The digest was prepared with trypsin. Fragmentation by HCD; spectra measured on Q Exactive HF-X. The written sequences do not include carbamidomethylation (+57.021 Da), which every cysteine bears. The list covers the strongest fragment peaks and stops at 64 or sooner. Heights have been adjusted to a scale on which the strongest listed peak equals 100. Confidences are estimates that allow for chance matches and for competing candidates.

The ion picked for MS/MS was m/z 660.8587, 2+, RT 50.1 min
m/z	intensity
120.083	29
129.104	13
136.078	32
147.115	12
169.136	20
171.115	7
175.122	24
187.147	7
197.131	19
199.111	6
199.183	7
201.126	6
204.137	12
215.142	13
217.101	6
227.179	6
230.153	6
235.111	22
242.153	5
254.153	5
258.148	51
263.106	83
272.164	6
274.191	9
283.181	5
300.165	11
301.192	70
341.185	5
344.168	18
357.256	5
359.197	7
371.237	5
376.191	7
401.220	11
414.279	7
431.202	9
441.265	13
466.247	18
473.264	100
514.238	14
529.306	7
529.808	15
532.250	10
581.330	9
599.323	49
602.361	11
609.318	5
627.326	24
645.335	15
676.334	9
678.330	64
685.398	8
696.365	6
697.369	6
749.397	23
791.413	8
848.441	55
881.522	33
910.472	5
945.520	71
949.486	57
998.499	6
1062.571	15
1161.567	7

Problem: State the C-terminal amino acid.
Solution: Lysine, K.

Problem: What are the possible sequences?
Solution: FDIPVM[+15.9949]STLPGK
Match probability: 0.99

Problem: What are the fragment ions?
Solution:
imm(F): 120.083
y1-H2O: 129.104
y1: 147.115
internal PV-CO: 169.136
internal TL-CO: 187.147
internal PV: 197.131
y2: 204.137
internal TL: 215.142
a2: 235.111
b2: 263.106
y3-H2O: 283.181
y3: 301.192
internal PVM[+15.9949]: 344.168
b3: 376.191
y4: 414.279
internal PVM[+15.9949]S: 431.202
y9-CH4SO++: 441.265
y9++: 473.264
y10++: 529.808
internal PVM[+15.9949]ST: 532.250
y6: 602.361
internal PVM[+15.9949]STL: 645.335
y7-CH4SO: 685.398
y7: 749.397
y9-CH4SO: 881.522
y9: 945.520